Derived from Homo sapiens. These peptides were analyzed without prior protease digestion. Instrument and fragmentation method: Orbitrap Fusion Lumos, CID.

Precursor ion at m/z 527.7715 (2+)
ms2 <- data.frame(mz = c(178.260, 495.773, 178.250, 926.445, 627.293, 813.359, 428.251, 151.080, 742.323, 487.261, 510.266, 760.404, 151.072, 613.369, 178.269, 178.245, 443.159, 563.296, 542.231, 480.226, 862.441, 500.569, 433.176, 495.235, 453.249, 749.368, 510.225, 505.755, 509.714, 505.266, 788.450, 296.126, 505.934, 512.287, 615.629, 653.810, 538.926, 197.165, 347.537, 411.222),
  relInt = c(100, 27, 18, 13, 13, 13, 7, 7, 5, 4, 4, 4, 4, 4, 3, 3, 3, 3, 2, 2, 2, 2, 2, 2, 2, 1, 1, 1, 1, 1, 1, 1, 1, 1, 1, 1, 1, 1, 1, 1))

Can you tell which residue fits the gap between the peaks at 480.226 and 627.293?
The gap is 147.067, which matches phenylalanine (F), residue mass 147.068.

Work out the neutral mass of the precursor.
Computed: 1053.528 Da. Method: (m/z − 1.00728) × 2.

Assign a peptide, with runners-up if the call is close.
KLADFGM(ox)TR (secure)

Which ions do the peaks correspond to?
mz,ion
480.23,y4
627.29,y5
742.32,y6
813.36,y7
926.45,y8
428.25,b4
563.30,y5-CH4SO
862.44,y8-CH4SO
411.22,b4-NH3
495.77,precursor-CH4SO++

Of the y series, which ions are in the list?
y4, y5, y6, y7 and y8.

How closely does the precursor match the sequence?
The expected m/z is 527.7711, making the error +0.7 ppm.

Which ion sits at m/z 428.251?
For m/z 428.251, the assignment is b4: the first 4 residues (KLAD), charge 1+.